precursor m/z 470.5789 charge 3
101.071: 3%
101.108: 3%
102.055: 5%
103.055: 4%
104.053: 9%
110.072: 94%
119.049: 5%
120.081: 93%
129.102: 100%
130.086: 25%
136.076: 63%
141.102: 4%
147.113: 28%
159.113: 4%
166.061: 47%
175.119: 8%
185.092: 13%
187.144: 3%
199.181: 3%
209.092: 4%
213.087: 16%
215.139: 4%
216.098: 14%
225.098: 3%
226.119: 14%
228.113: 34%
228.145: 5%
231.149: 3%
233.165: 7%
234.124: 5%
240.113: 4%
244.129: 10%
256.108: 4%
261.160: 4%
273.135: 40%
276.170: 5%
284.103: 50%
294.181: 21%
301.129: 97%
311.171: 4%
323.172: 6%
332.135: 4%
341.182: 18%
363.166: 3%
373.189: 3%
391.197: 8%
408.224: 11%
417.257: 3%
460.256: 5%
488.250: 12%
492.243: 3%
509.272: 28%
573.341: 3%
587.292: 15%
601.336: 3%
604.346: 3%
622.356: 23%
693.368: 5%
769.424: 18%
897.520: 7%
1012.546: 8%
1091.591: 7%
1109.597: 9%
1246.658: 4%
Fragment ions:
y1 +K 147.113
y2 +F 294.181
y3 +N 408.224
y4 +T 509.272
y5 +L 622.356
y6 +F 769.424
y7 +K 897.520
y8 +D 1012.546
y9 +P 1109.597
y10 +H 1246.658
b2 +YH 301.129
y1-H2O 129.102
y1-NH3 130.086
y2-H2O 276.170
y3-NH3 391.197
y4-NH3 492.243
y5-H2O 604.346
y9-H2O 1091.591
a2 273.135
int. PD-CO 185.092
int. LT-CO 187.144
int. PD 213.087
int. LT 215.139
int. TN 216.098
int. FL-CO 233.165
int. DK 244.129
int. FL 261.160
int. PDK 341.182
int. TNF 363.166
int. PDKF 488.250
int. PDKFL 601.336
imm. K 101.108
imm. H 110.072
imm. F 120.081
imm. Y 136.076
Best candidate: YHPDKFLTNFK, probability 0.99
PTMs: none; Monoisotopic mass: 1408.7139 Da; Mass error: +0.7 ppm; From protein: DnaJ protein, putative (PF3D7_1473200, Q8IKA6); Precursor neutral mass: 1408.715 Da; Residues whose order the peaks leave open: none

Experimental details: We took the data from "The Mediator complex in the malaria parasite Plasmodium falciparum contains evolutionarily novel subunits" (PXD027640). Species: Plasmodium falciparum 3D7. Sample details: strain: 3D7; genotype: PfMed31 HA-tagged; treatment: bait: PfMed31-HA. Proteins were subjected to digestion with trypsin. Analysis was carried out on Q Exactive.